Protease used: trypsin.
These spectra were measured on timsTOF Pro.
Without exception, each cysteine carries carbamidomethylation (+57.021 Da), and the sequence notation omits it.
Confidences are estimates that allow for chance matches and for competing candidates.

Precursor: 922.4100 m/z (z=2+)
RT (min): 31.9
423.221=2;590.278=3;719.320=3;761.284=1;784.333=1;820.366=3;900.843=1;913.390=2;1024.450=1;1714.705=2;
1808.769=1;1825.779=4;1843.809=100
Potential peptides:
1. KMCAVETGMNNNAFEK (90%)
Elemental formula: C75H122N22O26S3; Theoretical neutral mass: 1842.8063 Da; Error: -0.4 ppm; Share of listed intensity explained: 91%; Bonds covered: 4 of 15; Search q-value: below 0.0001; Observed mass: 1842.805 Da; Residues the ladder does not order: K1-V5, G8-A13, F14-K16
Annotation:
423.22  y3
1024.45  y9
590.28  b5
719.32  b6
820.37  b7
784.33  y14-NH3 2+
1843.81  prec